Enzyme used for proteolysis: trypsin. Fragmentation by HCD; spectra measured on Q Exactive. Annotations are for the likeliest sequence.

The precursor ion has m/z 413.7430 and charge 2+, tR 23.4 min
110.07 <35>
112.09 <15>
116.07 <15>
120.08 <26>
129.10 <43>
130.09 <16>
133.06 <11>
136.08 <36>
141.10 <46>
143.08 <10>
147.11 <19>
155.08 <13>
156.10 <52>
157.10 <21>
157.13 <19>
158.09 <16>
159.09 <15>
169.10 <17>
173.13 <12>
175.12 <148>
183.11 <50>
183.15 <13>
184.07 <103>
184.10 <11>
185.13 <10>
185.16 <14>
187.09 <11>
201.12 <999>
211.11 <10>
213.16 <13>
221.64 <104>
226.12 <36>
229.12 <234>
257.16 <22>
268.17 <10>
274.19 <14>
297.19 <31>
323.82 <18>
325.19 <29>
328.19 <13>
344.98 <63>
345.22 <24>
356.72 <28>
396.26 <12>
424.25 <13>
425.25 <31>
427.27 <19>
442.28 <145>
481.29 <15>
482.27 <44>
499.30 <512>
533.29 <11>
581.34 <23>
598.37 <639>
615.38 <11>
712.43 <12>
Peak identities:
175.12,y_1
274.19,y_2
345.22,y_3
442.28,y_4
221.64,y_4^2
499.30,y_5
598.37,y_6
229.12,b_2
328.19,b_3
158.09,y_1-NH3
257.16,y_2-NH3
425.25,y_4-NH3
482.27,y_5-NH3
581.34,y_6-NH3
211.11,b_2-H2O
201.12,a_2
129.10,internal-VG-CO
141.10,internal-PA-CO
155.08,internal-GP
157.10,internal-VG
169.10,internal-PA
185.16,internal-IV-CO
213.16,internal-IV
226.12,internal-GPA
268.17,internal-PAV
325.19,internal-VGPA
112.09,imm(R-NH3)
Putative peptide: DIVGPAVR
Certainty: 99%
Modifications: none; Formula: C36H63N11O11; Precursor mass error: +0.7 ppm; Explained intensity: 82%; Bond coverage: 6 of 7; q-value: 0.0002; Residues whose order the peaks leave open: D1-I2